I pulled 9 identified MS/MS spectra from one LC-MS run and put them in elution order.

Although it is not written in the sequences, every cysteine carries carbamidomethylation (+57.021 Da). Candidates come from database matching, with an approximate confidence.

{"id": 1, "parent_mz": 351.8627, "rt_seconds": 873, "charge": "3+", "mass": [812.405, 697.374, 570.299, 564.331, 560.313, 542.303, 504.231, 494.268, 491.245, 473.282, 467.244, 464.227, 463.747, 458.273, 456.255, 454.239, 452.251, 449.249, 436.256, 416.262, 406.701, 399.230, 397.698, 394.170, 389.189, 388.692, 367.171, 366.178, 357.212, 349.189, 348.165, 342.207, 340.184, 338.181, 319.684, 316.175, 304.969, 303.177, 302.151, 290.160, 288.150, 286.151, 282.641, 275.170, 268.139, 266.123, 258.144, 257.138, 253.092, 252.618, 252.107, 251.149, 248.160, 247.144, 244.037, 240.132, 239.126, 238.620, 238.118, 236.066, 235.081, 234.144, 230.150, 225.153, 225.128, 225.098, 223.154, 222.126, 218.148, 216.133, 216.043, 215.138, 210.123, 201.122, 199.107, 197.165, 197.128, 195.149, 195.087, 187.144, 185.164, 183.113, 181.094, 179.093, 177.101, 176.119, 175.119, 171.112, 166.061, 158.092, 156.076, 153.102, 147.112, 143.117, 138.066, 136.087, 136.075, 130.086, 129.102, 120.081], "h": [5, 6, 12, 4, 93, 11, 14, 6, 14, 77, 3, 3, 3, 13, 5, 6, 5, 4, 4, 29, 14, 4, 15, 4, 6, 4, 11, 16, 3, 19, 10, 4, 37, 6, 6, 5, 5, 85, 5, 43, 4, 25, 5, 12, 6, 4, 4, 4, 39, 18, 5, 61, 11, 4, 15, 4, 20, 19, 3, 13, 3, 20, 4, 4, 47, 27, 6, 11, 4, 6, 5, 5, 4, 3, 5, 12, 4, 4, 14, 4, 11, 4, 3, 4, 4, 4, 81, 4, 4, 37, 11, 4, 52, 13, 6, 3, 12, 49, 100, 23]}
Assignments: 175.119 = y1; 303.177 = y3; 416.262 = y4; 473.282 = y5; 560.313 = y6; 697.374 = y7; 349.189 = y7^2; 812.405 = y8; 406.701 = y8^2; 357.212 = b3; 494.268 = b4; 158.092 = y1-NH3; 286.151 = y3-NH3; 399.230 = y4-NH3; 456.255 = y5-NH3; 542.303 = y6-H2O; 397.698 = y8-H2O^2; 454.239 = y9-H2O^2; 340.184 = b3-NH3; 239.126 = b4-NH3^2; 282.641 = b5-NH3^2; 240.132 = internal SGL-H2O; 258.144 = internal SGL; 366.178 = internal LDH
Rank 1: KLDHSGLGAR (very strong)
Cleavages seen: 7 of 9 | Protein's organism: Mus musculus

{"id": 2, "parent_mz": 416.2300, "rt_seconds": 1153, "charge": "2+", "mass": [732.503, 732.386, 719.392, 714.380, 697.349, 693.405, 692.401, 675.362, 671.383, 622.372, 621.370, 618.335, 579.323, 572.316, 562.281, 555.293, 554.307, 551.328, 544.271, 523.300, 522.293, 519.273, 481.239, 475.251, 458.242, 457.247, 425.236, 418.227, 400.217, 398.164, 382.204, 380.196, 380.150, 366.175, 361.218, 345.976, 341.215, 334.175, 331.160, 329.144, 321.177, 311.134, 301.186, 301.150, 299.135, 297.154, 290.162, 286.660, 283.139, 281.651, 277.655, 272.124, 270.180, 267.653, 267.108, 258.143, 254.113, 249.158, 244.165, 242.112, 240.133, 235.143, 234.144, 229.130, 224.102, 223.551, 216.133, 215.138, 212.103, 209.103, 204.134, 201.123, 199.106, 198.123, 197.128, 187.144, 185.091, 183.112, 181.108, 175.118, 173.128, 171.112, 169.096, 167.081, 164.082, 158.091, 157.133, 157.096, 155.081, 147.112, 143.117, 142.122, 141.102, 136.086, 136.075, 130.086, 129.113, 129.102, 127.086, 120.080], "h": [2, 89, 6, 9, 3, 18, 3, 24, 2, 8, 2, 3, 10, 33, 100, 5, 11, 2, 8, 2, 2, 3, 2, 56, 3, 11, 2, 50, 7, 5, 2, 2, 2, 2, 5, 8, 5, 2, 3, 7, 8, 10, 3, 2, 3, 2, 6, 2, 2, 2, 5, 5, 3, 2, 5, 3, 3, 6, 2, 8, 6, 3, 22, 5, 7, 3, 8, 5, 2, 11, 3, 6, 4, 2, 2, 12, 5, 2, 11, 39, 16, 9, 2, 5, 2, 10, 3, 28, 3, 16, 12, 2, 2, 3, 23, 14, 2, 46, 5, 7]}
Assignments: 147.112 = y1; 234.144 = y2; 321.177 = y3; 418.227 = y4; 475.251 = y5; 562.281 = y6; 675.362 = y7; 732.386 = y8; 157.096 = b2; 270.180 = b3; 130.086 = y1-NH3; 216.133 = y2-H2O; 400.217 = y4-H2O; 544.271 = y6-H2O; 714.380 = y8-H2O; 129.102 = a2; 127.086 = internal GP-CO; 143.117 = internal GL-CO; 155.081 = internal GP; 167.081 = internal PS-H2O; 171.112 = internal GL; 173.128 = internal LS-CO; 183.112 = internal LS-H2O; 185.091 = internal PS; 201.123 = internal LS; 224.102 = internal SGP-H2O; 240.133 = internal GLS-H2O; 242.112 = internal SGP; 254.113 = internal PSS-H2O; 258.143 = internal GLS; 272.124 = internal PSS; 329.144 = internal SGPS
Rank 1: VGLSGPSSK (very strong)
Cleavages seen: 8 of 8 | Protein's organism: Mus musculus

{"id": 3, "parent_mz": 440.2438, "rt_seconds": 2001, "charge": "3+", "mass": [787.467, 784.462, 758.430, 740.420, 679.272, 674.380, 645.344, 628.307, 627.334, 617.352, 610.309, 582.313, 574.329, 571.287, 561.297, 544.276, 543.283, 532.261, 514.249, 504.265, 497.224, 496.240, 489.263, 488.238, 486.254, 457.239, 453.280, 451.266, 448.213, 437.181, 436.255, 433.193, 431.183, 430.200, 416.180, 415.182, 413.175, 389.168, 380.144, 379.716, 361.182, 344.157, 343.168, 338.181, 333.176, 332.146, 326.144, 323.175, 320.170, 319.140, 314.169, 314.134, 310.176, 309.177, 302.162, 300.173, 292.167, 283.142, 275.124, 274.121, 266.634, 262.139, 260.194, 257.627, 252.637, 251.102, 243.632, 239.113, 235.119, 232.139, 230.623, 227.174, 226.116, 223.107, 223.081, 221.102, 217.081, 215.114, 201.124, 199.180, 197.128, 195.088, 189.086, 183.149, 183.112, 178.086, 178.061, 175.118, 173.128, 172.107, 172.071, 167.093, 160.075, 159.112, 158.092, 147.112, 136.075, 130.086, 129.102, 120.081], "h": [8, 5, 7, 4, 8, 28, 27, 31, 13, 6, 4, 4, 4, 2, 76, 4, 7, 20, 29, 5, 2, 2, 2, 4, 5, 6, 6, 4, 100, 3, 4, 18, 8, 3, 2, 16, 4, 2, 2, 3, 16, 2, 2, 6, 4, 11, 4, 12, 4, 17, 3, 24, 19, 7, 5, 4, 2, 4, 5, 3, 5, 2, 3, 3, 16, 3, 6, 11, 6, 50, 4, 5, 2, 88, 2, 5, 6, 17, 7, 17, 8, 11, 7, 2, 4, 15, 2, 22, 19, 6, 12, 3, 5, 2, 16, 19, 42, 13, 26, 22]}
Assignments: 175.118 = y1; 232.139 = y2; 361.182 = y3; 448.213 = y4; 561.297 = y5; 674.380 = y6; 787.467 = y7; 195.088 = b2; 332.146 = b3; 433.193 = b4; 532.261 = b5; 266.634 = b5^2; 645.344 = b6; 323.175 = b6^2; 758.430 = b7; 379.716 = b7^2; 436.255 = b8^2; 158.092 = y1-NH3; 215.114 = y2-NH3; 343.168 = y3-H2O; 344.157 = y3-NH3; 430.200 = y4-H2O; 431.183 = y4-NH3; 543.283 = y5-H2O; 544.276 = y5-NH3; 314.134 = b3-H2O; 415.182 = b4-H2O; 514.249 = b5-H2O; 257.627 = b5-H2O^2; 627.334 = b6-H2O; 314.169 = b6-H2O^2; 740.420 = b7-H2O; 167.093 = a2; 504.265 = a5; 617.352 = a6; 173.128 = internal TV-CO; 183.112 = internal TV-H2O; 189.086 = internal SE-CO; 199.180 = internal LL-CO; 201.124 = internal TV; 217.081 = internal SE; 221.102 = internal HT-H2O; 227.174 = internal LL; 239.113 = internal HT; 275.124 = internal HH; 320.170 = internal HTV-H2O; 338.181 = internal HTV; 451.266 = internal HTVL
Rank 1: GHHTVLLLSEGR (very strong)
Cleavages seen: 10 of 11 | Protein's organism: Mus musculus

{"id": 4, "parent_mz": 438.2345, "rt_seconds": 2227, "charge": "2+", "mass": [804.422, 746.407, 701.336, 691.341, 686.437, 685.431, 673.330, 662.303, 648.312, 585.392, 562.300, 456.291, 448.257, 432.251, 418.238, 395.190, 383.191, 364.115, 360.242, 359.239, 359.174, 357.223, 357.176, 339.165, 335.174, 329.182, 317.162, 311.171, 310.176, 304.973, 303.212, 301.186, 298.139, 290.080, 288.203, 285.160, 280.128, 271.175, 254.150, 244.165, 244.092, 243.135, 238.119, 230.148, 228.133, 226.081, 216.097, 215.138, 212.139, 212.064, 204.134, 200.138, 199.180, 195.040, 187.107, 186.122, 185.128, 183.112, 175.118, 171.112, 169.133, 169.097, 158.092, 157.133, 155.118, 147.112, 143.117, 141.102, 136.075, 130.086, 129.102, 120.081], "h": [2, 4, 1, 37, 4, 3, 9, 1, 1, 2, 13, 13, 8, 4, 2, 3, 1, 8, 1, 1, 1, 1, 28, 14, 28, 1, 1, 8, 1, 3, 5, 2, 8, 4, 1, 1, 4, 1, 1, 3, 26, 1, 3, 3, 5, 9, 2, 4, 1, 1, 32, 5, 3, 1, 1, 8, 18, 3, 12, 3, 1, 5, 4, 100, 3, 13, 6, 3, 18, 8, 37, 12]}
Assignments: 147.112 = y1; 204.134 = y2; 335.174 = y3; 448.257 = y4; 562.300 = y5; 691.341 = y6; 804.422 = y7; 185.128 = b2; 129.102 = y1-H2O; 130.086 = y1-NH3; 186.122 = y2-H2O; 187.107 = y2-NH3; 317.162 = y3-H2O; 673.330 = y6-H2O; 157.133 = a2; 200.138 = internal NL-CO; 215.138 = internal IE-CO; 216.097 = internal EN-CO; 226.081 = internal EN-H2O; 228.133 = internal NL; 243.135 = internal IE; 244.092 = internal EN; 339.165 = internal IEN-H2O; 357.176 = internal IEN; 359.174 = internal NLM
Rank 1: AIENLMGK (very strong)
Cleavages seen: 7 of 7 | Protein's organism: Mus musculus

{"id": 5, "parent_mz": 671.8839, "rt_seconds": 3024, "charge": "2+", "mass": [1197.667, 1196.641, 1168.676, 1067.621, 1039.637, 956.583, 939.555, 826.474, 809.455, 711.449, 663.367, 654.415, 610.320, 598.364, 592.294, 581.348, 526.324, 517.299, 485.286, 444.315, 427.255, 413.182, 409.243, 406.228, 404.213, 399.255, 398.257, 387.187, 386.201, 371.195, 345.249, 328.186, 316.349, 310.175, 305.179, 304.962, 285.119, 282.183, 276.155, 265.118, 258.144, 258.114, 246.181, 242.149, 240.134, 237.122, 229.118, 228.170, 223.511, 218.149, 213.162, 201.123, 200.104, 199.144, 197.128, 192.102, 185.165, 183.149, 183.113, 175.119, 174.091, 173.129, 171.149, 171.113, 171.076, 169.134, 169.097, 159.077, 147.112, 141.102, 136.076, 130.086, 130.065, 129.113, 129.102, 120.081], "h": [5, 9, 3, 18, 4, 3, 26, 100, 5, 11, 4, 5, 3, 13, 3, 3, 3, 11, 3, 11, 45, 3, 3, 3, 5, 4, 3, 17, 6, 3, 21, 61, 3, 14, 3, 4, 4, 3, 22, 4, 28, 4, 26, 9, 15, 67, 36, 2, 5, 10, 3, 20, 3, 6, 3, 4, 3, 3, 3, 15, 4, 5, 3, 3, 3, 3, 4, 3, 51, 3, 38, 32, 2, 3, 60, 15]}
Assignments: 147.112 = y1; 276.155 = y2; 404.213 = y3; 517.299 = y4; 398.257 = b3; 485.286 = b4; 598.364 = b5; 711.449 = b6; 826.474 = b7; 939.555 = b8; 1067.621 = b9; 1196.641 = b10; 129.102 = y1-H2O; 130.086 = y1-NH3; 258.144 = y2-H2O; 386.201 = y3-H2O; 387.187 = y3-NH3; 581.348 = b5-NH3; 809.455 = b7-NH3; 129.113 = a1; 663.367 = parent-NH3^2; 371.195 = internal IQE
Rank 1: RIQSLLDIQEK (very strong)
Cleavages seen: 8 of 10 | Protein's organism: Mus musculus

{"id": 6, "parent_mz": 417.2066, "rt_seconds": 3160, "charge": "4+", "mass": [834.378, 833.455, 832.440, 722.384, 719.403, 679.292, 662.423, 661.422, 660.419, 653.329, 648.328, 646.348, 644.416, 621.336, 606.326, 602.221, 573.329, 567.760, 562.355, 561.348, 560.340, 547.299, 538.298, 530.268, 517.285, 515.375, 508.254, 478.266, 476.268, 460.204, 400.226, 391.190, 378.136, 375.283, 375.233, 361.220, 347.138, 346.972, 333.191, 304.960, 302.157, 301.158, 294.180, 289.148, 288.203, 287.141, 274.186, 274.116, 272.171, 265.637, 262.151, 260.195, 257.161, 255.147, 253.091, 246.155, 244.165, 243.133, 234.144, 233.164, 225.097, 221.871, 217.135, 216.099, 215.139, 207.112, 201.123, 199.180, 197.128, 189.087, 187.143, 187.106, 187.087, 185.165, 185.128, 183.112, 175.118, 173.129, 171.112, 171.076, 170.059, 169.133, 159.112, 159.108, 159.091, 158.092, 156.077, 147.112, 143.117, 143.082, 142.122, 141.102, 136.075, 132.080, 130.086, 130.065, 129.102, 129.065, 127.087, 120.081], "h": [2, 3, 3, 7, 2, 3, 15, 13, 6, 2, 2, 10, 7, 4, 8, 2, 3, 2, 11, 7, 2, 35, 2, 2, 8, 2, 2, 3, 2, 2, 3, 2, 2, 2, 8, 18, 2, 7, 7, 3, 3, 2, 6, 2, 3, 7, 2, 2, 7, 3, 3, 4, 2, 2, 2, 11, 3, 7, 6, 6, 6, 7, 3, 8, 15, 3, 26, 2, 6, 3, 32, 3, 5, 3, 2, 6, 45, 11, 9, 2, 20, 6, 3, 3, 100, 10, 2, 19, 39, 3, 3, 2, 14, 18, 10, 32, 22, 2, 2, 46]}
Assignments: 175.118 = y1; 274.186 = y2; 361.220 = y3; 547.299 = y4; 832.440 = y6; 215.139 = b2; 834.378 = b7; 158.092 = y1-NH3; 257.161 = y2-NH3; 530.268 = y4-NH3; 265.637 = y4-NH3^2; 197.128 = b2-H2O; 679.292 = b6-H2O; 187.143 = a2; 159.091 = imm(W)
Rank 1: TLEEHSHWVWSVR (very strong)
Cleavages seen: 6 of 12 | Protein's organism: Mus musculus

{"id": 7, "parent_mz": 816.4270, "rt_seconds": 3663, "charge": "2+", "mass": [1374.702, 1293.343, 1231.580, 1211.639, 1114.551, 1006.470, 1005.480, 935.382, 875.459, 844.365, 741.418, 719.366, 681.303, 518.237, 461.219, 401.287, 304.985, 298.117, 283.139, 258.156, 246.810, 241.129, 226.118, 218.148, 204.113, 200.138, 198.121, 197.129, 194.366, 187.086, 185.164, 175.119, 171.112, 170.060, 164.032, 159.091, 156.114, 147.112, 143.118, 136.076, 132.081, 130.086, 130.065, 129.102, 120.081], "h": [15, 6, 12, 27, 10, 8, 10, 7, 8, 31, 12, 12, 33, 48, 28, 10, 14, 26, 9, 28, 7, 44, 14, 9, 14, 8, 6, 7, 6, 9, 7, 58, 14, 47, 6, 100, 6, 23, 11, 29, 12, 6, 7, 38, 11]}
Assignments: 175.119 = y1; 401.287 = y3; 741.418 = y6; 1211.639 = y10; 1374.702 = y11; 258.156 = b2; 1005.480 = b8; 1231.580 = b10; 241.129 = b2-NH3; 136.076 = imm(Y)
Rank 1: TRYPMLENPEILR (very strong)
Cleavages seen: 6 of 12 | Protein's organism: Mus musculus

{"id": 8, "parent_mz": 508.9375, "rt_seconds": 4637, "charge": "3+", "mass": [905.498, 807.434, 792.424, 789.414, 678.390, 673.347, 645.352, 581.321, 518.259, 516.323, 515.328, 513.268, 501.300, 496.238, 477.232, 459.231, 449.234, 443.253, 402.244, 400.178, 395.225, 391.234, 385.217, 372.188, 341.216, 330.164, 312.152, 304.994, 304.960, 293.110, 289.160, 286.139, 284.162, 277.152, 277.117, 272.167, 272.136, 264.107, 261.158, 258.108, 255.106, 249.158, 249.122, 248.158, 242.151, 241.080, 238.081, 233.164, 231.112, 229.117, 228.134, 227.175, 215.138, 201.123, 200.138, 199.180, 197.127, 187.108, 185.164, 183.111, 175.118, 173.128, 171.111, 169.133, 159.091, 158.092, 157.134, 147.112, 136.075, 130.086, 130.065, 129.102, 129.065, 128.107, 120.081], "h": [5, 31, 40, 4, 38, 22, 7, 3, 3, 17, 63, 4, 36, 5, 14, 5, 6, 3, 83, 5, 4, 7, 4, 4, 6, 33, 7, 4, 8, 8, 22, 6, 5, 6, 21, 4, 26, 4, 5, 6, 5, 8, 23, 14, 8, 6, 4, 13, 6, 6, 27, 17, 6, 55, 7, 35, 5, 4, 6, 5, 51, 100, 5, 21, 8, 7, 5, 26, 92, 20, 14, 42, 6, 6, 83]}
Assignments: 175.118 = y1; 289.160 = y2; 402.244 = y3; 515.328 = y4; 678.390 = y5; 807.434 = y6; 201.123 = b2; 330.164 = b3; 477.232 = b4; 158.092 = y1-NH3; 272.136 = y2-NH3; 385.217 = y3-NH3; 183.111 = b2-H2O; 312.152 = b3-H2O; 173.128 = a2; 449.234 = a4; 199.180 = internal II-CO; 200.138 = internal IN-CO; 227.175 = internal II; 228.134 = internal IN; 229.117 = internal VE; 233.164 = internal FL-CO; 242.151 = internal LQ; 249.122 = internal EF-CO; 249.158 = internal YI-CO; 258.108 = internal QE; 261.158 = internal FL; 277.117 = internal EF; 277.152 = internal YI; 293.110 = internal EY; 341.216 = internal IIN; 518.259 = internal EFLQ; 120.081 = imm(F); 136.075 = imm(Y)
Rank 1: TVEFLQEYIINR (very strong)
Cleavages seen: 9 of 11 | Protein's organism: Mus musculus

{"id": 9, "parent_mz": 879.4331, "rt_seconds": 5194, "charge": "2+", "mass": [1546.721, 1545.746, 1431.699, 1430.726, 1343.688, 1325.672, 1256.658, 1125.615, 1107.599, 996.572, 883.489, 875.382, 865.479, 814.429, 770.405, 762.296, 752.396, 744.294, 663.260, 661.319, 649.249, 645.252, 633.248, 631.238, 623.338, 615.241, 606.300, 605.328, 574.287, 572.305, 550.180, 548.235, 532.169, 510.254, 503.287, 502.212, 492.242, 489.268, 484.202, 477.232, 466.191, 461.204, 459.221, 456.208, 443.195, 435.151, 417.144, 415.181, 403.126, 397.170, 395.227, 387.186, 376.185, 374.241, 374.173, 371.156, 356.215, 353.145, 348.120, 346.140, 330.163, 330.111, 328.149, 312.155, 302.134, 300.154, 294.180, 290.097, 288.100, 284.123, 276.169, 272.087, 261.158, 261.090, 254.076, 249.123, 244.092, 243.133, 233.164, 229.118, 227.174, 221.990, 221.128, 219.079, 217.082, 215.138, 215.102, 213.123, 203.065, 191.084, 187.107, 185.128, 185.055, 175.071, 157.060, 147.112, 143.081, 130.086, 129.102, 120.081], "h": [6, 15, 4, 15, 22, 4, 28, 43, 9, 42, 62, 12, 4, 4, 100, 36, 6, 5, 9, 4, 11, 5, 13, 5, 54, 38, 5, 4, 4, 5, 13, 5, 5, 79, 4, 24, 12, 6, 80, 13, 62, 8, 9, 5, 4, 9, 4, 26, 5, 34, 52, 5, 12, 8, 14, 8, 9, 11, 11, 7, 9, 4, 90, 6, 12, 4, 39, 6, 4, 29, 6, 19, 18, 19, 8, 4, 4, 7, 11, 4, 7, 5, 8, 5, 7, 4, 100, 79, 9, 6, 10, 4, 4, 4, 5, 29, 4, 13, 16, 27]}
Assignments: 147.112 = y1; 294.180 = y2; 395.227 = y3; 510.254 = y4; 623.338 = y5; 770.405 = y6; 883.489 = y7; 996.572 = y8; 1125.615 = y9; 1256.658 = y10; 1343.688 = y11; 1430.726 = y12; 1545.746 = y13; 213.123 = b2; 328.149 = b3; 415.181 = b4; 502.212 = b5; 633.248 = b6; 762.296 = b7; 875.382 = b8; 129.102 = y1-H2O; 130.086 = y1-NH3; 276.169 = y2-H2O; 492.242 = y4-H2O; 605.328 = y5-H2O; 752.396 = y6-H2O; 865.479 = y7-H2O; 1107.599 = y9-H2O; 1325.672 = y11-H2O; 397.170 = b4-H2O; 484.202 = b5-H2O; 615.241 = b6-H2O; 185.128 = a2; 300.154 = a3; 387.186 = a4; 157.060 = internal SS-H2O; 175.071 = internal SS; 185.055 = internal DS-H2O; 187.107 = internal VD-CO; 191.084 = internal SM-CO; 203.065 = internal DS; 215.102 = internal VD; 215.138 = internal EL-CO; 217.082 = internal DT; 219.079 = internal SM; 221.128 = internal TF-CO; 227.174 = internal LL; 229.118 = internal LD; 233.164 = internal LF-CO; 243.133 = internal EL; 249.123 = internal TF; 261.090 = internal ME; 261.158 = internal LF; 272.087 = internal DSS-H2O; 284.123 = internal VDS-H2O; 290.097 = internal DSS; 302.134 = internal VDS; 312.155 = internal LDT-H2O; 330.111 = internal SME-H2O; 330.163 = internal LDT; 348.120 = internal SME; 356.215 = internal ELL; 374.173 = internal MEL; 374.241 = internal LLF; 376.185 = internal FLD; 435.151 = internal SSME; 461.204 = internal SMEL; 477.232 = internal FLDT; 489.268 = internal LFLD; 503.287 = internal ELLF; 120.081 = imm(F)
Rank 1: [+42.0106]-AVDSSMELLFLDTFK (very strong)
Cleavages seen: 13 of 14 | Protein's organism: Mus musculus

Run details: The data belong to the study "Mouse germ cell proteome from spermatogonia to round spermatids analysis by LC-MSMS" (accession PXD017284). In terms of species, the sample is from Mus musculus. Enzyme used for proteolysis: trypsin. The spectra come from Q Exactive HF, and fragmentation was by HCD.